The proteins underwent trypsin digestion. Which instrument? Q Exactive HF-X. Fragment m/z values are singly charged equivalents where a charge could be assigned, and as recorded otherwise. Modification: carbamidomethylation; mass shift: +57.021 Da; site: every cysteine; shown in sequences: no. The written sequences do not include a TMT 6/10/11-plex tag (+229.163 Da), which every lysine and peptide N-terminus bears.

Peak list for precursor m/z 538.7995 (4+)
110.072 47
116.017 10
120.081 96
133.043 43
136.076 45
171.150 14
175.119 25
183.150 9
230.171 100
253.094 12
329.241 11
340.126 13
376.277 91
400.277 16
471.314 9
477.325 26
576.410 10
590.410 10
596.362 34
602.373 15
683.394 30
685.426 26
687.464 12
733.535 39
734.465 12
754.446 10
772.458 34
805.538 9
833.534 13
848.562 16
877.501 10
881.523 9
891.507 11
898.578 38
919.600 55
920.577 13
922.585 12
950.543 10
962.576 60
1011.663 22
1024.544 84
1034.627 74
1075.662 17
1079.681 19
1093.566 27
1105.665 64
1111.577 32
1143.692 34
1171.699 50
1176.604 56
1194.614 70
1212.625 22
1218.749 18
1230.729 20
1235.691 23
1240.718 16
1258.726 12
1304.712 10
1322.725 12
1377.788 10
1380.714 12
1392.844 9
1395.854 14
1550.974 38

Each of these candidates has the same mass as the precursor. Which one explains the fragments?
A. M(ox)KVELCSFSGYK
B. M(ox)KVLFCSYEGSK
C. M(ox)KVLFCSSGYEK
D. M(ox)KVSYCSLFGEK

Answer: A

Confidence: confident
Matched peaks: 120.081 [imm F], 133.043 [imm C(cam)], 136.076 [imm Y], 230.171 [cleaved tag], 376.277 [y(1)], 596.362 [y(3)], 683.394 [y(4)], 734.465 [b(2)], 805.538 [a(3)], 833.534 [b(3)], 898.578 [b(4)-CH4SO], 962.576 [b(4)], 1011.663 [b(5)-CH4SO], 1075.662 [b(5)], 1171.699 [b(6)-CH4SO], 1235.691 [b(6)], 1258.726 [b(7)-CH4SO], 1304.712 [b(7)-H2O], 1322.725 [b(7)]